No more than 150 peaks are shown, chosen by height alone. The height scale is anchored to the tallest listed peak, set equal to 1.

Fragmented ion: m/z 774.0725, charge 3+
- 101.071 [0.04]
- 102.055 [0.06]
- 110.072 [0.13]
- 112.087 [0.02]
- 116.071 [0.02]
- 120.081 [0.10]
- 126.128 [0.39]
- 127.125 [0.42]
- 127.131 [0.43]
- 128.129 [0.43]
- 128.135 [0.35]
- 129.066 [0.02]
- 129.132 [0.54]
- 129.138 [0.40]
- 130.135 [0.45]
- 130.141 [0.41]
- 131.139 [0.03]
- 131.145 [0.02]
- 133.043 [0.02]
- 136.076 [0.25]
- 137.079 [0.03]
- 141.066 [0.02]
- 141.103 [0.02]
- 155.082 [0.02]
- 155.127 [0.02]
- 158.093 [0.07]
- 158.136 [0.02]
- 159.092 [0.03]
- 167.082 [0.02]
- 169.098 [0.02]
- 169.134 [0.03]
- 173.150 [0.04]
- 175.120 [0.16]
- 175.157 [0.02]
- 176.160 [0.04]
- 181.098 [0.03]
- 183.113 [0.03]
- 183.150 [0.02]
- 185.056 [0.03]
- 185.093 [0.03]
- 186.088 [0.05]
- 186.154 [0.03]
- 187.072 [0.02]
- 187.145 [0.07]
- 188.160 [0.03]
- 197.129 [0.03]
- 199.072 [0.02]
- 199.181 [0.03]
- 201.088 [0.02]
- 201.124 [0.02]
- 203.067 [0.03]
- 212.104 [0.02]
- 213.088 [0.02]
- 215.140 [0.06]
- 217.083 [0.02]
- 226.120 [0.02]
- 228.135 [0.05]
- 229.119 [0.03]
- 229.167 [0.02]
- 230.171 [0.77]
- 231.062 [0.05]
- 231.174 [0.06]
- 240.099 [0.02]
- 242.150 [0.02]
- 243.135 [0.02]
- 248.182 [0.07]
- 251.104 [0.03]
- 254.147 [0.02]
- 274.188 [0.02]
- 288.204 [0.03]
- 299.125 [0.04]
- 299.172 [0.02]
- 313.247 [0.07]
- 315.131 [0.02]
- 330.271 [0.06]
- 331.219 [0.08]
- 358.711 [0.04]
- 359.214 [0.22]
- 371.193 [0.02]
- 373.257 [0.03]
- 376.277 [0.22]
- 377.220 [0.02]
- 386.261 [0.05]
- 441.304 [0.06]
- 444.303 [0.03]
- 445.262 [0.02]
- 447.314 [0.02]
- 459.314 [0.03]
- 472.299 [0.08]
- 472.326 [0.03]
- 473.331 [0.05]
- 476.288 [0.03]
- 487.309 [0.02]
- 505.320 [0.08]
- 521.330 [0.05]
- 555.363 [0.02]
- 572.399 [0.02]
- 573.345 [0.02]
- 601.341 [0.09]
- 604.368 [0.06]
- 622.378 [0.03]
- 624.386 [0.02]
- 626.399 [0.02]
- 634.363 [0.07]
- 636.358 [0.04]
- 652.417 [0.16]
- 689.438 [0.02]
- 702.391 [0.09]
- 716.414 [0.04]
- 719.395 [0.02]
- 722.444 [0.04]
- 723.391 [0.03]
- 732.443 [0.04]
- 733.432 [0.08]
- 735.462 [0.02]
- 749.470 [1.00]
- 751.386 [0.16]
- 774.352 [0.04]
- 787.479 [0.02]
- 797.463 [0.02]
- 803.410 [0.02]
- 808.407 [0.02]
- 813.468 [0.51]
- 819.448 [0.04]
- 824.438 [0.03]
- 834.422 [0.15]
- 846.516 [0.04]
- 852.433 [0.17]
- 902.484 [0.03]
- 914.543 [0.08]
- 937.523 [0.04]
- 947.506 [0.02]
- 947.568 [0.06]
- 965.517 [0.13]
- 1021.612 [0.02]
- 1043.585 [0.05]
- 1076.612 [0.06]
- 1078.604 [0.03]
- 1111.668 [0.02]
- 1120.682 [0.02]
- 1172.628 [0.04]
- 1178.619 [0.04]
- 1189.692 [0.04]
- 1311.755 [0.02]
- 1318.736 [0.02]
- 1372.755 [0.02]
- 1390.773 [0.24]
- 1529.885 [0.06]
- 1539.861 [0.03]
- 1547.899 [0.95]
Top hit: DDYK[TMT6plex]TLINAEDPPM[Oxidation]VVVR [almost certain]
Modified residues: a TMT 6/10/11-plex tag on K4 and oxidation on M14
Calculated mass: 2319.1983 Da
Precursor mass error: -1.1 ppm
Intensity explained: 61%
Cleavages seen: 11 of 17
Source protein: Ras GTPase-activating-like protein IQGAP1 (IQGAP1, P46940)
Protein positions: 853-870
Organism: Homo sapiens
Neutral mass: 2319.196 Da
Order not shown by the fragments: Y3-K4, N8-D11, P13-M14
Fragment matches: 175.120 [y1] | 274.188 [y2] | 373.257 [y3] | 472.326 [y4] | 716.414 [y6] | 358.711 [y6++] | 813.468 [y7] | 231.062 [b2] | 751.386 [b4] | 852.433 [b5] | 965.517 [b6] | 1078.604 [b7] | 158.093 [y1-NH3] | 555.363 [y5-CH4SO] | 652.417 [y6-CH4SO] | 749.470 [y7-CH4SO] | 1178.619 [y11-CH4SO] | 834.422 [b5-H2O] | 947.506 [b6-H2O] | 203.067 [a2] | 723.391 [a4] | 824.438 [a5] | 937.523 [a6] | 299.172 [internal INA] | 315.131 [internal NAE] | 572.399 [internal K[TMT6plex]TL] | 604.368 [internal YK[TMT6plex]T-H2O] | 622.378 [internal YK[TMT6plex]T] | 636.358 [internal DYK[TMT6plex]] | 735.462 [internal YK[TMT6plex]TL] | 102.055 [E immonium] | 112.087 [R-NH3 immonium] | 136.076 [Y immonium] | 230.171 [intact tag] | 126.128 [tag reporter] | 127.125 [tag reporter] | 127.131 [tag reporter] | 128.129 [tag reporter] | 128.135 [tag reporter] | 129.132 [tag reporter] | 129.138 [tag reporter] | 130.135 [tag reporter] | 130.141 [tag reporter] | 131.139 [tag reporter] | 131.145 [tag reporter] | 137.079 [Y immonium M+1] | 231.174 [intact tag M+1]

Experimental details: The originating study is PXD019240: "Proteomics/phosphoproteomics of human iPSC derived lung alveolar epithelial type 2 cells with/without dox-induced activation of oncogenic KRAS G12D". The biological source of the sample is Homo sapiens. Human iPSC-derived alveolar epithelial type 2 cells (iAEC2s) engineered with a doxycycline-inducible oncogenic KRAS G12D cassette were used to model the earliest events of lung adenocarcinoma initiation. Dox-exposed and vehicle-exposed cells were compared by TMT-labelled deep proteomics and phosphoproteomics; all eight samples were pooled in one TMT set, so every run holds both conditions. Enzyme used for proteolysis: trypsin. Note that the instrument was Q Exactive HF-X. Fragments with a clear isotope pattern were recalculated as singly charged ions.